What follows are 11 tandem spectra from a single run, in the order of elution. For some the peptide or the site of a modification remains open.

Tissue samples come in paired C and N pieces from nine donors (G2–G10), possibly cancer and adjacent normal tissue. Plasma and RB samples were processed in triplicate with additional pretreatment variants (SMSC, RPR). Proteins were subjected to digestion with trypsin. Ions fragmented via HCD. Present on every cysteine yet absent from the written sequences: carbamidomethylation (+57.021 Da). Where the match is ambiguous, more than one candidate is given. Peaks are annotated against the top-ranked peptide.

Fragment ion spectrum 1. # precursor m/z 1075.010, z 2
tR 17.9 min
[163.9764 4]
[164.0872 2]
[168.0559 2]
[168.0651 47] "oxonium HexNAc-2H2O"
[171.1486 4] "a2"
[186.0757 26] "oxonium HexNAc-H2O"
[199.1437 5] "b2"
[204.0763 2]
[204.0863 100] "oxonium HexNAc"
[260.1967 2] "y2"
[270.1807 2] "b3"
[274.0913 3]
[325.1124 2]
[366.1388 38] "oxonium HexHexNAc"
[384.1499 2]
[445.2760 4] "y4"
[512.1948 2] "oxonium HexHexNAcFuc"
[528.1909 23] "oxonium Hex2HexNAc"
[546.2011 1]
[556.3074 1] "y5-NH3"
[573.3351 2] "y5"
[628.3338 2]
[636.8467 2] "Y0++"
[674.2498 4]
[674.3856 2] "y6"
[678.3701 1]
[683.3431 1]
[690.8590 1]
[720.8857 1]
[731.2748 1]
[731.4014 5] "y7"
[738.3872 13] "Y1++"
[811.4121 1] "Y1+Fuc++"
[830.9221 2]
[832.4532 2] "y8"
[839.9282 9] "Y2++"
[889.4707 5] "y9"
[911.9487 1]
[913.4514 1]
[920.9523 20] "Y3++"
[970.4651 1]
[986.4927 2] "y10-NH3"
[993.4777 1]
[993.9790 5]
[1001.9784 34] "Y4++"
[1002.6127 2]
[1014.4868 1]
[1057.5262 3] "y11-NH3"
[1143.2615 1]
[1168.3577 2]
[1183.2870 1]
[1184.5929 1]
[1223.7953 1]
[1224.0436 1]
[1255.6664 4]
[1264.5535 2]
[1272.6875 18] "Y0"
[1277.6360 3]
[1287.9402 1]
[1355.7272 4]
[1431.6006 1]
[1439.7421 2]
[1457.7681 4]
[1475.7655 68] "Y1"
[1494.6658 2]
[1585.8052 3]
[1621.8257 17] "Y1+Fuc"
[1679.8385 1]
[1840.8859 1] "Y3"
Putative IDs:
- VVAN(HexNAc2Hex2Fuc1)GTGTQGQLK (prob. 0.90)
Order taken from the database: G10-Q11, L12-K13

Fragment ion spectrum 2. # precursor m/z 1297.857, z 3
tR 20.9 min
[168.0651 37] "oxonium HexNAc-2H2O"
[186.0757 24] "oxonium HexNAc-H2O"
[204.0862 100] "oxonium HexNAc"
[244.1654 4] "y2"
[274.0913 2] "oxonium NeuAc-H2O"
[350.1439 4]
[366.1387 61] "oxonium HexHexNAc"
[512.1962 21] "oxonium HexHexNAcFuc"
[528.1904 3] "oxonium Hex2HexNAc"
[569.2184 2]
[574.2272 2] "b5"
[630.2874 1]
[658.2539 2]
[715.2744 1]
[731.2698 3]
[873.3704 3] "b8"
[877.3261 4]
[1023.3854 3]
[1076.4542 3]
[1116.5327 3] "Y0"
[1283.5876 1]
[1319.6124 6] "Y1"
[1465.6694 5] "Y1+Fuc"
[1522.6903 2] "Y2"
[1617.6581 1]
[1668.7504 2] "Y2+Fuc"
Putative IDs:
- NECGILADPK carrying about 2774 Da of N-glycan of unsettled composition, taking the precursor as the M+1 isotope peak (prob. 0.90)

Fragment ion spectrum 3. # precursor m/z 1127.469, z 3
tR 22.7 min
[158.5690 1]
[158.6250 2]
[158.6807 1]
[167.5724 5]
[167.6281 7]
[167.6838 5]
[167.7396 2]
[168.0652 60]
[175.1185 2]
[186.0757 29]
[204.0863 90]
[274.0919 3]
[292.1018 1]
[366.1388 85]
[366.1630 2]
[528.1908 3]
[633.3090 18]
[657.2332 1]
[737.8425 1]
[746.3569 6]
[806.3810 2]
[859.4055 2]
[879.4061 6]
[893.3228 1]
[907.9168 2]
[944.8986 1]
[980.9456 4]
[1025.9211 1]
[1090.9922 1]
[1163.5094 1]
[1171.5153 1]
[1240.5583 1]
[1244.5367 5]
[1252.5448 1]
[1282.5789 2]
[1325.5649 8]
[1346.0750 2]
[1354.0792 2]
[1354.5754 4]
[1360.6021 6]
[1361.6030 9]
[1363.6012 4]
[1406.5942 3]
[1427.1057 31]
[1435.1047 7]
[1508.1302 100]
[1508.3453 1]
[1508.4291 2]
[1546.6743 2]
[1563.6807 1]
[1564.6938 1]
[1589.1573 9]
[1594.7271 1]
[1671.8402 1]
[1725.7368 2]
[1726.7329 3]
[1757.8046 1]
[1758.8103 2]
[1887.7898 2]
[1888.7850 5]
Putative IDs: not identified

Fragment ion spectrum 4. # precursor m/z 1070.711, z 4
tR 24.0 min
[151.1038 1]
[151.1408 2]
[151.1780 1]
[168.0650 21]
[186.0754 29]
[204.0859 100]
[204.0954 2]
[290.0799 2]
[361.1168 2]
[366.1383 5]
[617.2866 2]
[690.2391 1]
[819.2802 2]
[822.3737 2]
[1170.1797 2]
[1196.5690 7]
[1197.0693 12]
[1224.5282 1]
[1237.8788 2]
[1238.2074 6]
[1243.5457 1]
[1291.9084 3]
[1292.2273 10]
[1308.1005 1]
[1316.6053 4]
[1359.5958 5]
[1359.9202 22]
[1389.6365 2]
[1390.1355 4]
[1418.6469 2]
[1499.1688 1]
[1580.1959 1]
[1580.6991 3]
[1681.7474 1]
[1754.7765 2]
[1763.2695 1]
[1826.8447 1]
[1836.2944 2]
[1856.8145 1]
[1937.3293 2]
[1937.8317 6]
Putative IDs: not identified

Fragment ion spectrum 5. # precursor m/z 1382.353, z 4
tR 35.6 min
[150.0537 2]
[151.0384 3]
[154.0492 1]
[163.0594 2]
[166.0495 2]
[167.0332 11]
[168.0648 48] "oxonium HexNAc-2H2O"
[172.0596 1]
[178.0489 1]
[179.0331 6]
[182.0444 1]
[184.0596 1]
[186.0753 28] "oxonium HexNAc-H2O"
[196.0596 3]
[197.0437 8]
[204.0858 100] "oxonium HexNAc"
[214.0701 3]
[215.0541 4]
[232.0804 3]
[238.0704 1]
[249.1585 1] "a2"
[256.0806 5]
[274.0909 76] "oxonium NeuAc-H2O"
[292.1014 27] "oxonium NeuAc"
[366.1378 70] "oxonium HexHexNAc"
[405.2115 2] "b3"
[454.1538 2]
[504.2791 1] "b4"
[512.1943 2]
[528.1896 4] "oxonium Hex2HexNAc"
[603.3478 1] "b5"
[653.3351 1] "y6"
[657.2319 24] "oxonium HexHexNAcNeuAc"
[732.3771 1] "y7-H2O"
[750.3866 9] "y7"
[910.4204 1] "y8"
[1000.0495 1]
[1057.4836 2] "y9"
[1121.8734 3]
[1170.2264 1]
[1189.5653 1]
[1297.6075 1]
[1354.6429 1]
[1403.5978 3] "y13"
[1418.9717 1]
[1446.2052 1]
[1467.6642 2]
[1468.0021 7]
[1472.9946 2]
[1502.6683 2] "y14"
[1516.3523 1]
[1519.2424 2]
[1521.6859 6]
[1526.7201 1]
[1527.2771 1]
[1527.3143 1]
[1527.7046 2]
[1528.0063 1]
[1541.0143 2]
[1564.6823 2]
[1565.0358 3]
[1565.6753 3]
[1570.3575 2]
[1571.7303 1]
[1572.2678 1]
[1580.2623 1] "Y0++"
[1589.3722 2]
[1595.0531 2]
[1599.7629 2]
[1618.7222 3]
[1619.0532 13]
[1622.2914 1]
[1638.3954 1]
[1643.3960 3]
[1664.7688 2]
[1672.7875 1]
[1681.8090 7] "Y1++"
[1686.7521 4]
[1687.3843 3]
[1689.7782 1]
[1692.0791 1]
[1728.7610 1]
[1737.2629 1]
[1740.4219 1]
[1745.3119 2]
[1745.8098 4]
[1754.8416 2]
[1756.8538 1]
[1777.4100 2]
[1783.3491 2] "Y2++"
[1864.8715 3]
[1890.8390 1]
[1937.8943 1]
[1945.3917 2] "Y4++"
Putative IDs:
- YIQVVYLHNNNISVVGSSDFCPPGHNTK with an N-glycan of about 2367 Da, composition not settled (prob. 0.90)

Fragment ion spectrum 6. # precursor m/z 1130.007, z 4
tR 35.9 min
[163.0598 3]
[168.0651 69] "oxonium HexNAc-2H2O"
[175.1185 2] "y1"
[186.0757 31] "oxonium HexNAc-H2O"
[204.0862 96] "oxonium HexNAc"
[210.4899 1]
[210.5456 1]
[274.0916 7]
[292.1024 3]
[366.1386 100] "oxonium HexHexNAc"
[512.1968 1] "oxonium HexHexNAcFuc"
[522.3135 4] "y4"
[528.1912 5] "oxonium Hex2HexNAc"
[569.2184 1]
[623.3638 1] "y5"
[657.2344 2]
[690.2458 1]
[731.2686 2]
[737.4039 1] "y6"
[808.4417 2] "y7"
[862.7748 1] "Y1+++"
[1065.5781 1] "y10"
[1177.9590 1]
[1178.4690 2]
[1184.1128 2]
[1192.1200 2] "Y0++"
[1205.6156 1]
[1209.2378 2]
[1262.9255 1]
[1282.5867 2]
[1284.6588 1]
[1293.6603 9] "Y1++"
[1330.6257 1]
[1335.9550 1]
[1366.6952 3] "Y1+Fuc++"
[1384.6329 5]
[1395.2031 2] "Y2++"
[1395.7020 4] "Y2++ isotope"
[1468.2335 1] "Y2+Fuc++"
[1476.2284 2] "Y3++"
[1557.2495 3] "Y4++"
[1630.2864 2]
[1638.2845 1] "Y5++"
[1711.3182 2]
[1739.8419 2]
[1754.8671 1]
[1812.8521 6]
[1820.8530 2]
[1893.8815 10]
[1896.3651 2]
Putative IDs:
- LGLSFNSISAVDNGSLANTPHLR carrying about 2134 Da of N-glycan of unsettled composition (prob. 0.90)

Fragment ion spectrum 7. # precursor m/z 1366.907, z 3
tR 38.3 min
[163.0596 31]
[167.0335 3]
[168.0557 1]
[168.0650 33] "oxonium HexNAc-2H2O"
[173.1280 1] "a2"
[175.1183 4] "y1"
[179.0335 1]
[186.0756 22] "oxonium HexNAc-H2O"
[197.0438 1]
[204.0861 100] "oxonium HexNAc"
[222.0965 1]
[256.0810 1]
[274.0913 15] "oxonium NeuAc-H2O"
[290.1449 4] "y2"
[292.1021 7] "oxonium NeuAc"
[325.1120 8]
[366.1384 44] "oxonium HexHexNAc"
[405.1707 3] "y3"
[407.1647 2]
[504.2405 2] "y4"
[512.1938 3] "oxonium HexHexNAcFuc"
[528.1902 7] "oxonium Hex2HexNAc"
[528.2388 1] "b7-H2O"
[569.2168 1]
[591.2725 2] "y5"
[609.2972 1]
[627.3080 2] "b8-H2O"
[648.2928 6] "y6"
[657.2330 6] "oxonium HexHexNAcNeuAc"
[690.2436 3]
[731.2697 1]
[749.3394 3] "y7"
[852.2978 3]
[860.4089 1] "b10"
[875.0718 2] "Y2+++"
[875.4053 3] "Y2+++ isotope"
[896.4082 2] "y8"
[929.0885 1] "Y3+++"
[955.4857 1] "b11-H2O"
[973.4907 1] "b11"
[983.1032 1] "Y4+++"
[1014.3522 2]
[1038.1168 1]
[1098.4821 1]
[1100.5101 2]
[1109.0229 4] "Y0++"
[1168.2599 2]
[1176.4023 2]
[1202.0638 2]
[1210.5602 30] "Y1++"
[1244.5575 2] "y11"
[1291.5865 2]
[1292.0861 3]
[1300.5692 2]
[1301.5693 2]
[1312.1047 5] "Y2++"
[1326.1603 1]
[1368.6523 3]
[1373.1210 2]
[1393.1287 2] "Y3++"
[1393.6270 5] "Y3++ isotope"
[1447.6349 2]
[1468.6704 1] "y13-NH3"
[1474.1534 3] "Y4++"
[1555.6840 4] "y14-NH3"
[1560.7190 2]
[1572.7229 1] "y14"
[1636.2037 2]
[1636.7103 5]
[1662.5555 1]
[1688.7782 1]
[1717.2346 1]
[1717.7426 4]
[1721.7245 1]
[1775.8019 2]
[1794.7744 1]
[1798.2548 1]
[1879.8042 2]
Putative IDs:
- SLGSGGSVSQLFSNFTGSVDDR, glycosylated (about 1882 Da of glycan, composition uncertain) (prob. 0.90)

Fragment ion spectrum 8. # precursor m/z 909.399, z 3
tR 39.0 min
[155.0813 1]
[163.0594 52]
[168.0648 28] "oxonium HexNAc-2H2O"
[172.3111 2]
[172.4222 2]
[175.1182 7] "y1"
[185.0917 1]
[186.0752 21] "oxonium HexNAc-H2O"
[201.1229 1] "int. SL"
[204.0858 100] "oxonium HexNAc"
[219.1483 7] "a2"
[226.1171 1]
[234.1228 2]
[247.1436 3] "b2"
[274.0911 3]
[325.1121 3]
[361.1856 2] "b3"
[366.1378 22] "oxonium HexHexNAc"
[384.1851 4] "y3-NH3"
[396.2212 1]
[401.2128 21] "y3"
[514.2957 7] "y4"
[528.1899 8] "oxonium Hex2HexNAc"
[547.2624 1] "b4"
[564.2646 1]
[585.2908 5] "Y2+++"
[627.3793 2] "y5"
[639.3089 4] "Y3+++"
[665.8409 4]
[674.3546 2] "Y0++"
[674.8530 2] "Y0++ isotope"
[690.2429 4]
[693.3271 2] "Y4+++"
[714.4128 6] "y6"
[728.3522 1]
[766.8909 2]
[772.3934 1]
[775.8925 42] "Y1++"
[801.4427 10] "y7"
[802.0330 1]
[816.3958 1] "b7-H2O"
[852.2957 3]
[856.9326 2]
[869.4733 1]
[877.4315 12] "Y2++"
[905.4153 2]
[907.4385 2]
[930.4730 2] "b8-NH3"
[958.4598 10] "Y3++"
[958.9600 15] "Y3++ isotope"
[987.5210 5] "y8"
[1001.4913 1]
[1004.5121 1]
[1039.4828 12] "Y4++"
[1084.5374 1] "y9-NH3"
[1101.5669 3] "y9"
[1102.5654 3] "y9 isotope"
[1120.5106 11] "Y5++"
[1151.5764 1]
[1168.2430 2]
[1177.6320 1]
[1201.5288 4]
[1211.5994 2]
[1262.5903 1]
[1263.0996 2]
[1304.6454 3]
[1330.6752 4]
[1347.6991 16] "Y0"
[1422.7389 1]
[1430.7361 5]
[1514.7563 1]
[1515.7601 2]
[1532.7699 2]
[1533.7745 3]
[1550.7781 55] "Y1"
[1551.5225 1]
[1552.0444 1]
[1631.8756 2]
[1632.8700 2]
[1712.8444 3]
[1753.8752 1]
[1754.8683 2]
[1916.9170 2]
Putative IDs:
- FVN(HexNAc2Hex6)WSSLLPER (prob. 0.90)
Order taken from the database: F1-V2, P9-E10

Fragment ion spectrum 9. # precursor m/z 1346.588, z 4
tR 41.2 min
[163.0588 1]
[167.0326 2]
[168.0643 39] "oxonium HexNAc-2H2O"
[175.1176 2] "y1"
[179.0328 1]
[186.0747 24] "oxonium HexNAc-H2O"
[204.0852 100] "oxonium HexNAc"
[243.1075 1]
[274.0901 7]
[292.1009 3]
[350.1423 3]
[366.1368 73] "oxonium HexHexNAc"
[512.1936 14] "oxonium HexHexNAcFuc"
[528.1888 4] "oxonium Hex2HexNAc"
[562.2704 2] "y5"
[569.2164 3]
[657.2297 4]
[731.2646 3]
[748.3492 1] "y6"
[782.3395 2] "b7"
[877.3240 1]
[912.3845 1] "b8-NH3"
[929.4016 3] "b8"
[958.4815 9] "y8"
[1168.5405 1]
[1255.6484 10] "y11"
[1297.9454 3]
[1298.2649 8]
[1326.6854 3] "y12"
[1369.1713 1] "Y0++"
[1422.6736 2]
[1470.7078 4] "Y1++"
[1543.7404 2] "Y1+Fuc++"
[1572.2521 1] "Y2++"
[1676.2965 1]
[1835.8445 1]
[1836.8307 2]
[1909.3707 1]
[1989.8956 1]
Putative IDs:
- NPNNDQVFPNGTLAPSIPIWGGSWR, glycosylated (about 2645 Da of glycan, composition uncertain), taking the precursor as the M+1 isotope peak (prob. 0.90)

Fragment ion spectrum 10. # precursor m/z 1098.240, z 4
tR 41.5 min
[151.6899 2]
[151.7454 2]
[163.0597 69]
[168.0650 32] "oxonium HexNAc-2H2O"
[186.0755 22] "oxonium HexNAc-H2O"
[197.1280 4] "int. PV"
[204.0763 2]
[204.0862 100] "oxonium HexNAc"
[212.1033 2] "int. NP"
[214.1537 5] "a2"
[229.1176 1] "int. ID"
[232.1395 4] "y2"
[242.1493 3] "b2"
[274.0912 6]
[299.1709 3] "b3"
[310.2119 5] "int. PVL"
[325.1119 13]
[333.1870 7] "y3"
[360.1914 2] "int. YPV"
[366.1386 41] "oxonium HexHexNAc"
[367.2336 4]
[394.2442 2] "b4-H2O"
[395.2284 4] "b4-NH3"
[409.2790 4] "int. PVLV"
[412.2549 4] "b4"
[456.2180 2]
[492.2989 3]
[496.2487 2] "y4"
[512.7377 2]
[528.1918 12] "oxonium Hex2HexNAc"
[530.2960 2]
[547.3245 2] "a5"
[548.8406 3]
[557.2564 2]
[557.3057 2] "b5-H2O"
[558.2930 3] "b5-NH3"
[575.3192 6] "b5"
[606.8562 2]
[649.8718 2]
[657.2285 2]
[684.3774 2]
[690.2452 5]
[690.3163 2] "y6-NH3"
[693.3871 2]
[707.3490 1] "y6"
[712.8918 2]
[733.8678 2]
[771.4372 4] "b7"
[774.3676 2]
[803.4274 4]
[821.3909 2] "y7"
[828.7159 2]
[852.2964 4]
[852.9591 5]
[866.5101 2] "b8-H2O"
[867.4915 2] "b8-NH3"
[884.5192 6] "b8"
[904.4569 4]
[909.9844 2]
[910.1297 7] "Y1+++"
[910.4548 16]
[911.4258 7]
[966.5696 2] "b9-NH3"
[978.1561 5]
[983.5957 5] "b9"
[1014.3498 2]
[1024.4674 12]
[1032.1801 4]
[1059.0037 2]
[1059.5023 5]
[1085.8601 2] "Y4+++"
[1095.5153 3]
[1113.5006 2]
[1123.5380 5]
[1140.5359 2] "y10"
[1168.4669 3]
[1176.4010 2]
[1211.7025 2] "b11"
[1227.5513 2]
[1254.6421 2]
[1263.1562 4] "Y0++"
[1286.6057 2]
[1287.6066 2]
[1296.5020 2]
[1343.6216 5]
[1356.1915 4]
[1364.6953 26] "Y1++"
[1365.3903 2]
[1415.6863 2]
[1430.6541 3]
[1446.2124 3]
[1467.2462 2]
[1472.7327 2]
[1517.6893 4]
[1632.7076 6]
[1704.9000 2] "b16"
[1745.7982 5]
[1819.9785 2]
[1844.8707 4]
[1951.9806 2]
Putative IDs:
- QIGLYPVLVIDSSGYVNPNYTGR, glycosylated (about 1865 Da of glycan, composition uncertain) (prob. 0.90)

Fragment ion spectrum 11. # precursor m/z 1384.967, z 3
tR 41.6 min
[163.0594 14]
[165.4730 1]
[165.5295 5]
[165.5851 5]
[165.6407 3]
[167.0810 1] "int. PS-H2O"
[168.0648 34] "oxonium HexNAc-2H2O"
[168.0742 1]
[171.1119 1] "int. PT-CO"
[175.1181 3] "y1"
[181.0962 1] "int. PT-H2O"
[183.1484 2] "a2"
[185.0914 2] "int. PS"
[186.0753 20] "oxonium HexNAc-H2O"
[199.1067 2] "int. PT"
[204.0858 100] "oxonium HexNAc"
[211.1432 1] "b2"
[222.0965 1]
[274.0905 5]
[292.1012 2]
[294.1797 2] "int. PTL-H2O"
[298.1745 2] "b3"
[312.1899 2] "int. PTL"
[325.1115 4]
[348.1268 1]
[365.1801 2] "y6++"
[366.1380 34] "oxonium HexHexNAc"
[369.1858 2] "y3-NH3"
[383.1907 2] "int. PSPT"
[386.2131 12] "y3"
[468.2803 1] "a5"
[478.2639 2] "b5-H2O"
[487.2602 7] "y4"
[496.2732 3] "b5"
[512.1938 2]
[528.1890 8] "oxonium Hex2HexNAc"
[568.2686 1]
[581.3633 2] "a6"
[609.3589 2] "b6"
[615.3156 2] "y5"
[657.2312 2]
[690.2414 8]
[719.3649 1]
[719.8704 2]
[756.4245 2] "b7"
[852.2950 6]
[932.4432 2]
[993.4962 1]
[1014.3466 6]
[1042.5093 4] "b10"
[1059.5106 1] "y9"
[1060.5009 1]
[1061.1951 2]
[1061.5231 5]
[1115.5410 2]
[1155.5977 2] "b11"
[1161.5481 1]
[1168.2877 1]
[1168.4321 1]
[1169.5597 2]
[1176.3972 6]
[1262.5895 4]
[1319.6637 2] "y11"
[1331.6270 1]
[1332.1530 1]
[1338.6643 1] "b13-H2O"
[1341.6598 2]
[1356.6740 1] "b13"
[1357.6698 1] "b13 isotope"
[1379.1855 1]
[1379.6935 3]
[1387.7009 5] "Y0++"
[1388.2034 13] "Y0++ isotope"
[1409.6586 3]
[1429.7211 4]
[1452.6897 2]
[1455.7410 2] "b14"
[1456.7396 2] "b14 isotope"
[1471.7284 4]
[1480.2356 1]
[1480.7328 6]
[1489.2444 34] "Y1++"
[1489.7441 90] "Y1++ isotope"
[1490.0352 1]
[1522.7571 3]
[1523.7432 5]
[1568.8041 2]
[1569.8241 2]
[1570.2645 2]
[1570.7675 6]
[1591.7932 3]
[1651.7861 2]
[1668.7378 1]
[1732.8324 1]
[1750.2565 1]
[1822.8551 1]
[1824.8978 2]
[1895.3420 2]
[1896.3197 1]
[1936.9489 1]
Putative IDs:
- IPSPTLFGNDINSVLFTTQNQTPNR, glycosylated (about 1378 Da of glycan, composition uncertain) (prob. 0.90)